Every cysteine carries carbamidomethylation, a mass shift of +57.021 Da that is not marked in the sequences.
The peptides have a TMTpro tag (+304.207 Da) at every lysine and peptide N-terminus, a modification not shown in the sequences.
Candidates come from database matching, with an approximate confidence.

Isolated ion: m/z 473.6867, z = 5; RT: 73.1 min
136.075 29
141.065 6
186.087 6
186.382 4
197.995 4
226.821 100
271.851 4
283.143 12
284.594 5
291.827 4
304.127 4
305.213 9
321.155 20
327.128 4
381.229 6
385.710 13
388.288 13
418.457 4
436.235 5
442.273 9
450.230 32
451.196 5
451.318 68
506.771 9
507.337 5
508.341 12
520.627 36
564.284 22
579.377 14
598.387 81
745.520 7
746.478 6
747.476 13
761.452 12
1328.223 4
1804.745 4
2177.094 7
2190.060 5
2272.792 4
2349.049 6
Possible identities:
* HVGGDELDKLLAGK: 99%
Modified residues: only the fixed ones | Backbone bonds with an ion: 9 of 13 | Precursor neutral mass: 2363.397 Da | Residues the ladder does not order: V2-D5
Marked peaks:
136.075 29 n/a
141.065 6 n/a
186.087 6 n/a
186.382 4 n/a
197.995 4 n/a
226.821 100 n/a
271.851 4 n/a
283.143 12 n/a
284.594 5 n/a
291.827 4 n/a
304.127 4 n/a
305.213 9 intact tag
321.155 20 n/a
327.128 4 n/a
381.229 6 n/a
385.710 13 b5^2
388.288 13 n/a
418.457 4 n/a
436.235 5 n/a
442.273 9 b1
450.230 32 b6^2
451.196 5 n/a
451.318 68 y1
506.771 9 b7^2
507.337 5 n/a
508.341 12 y2
520.627 36 b9^3
564.284 22 b8^2
579.377 14 y3
598.387 81 n/a
745.520 7 n/a
746.478 6 n/a
747.476 13 n/a
761.452 12 n/a
1328.223 4 n/a
1804.745 4 n/a
2177.094 7 n/a
2190.060 5 n/a
2272.792 4 n/a
2349.049 6 n/a

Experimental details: Digestion was done with trypsin. The peptides were measured on Orbitrap Fusion Lumos.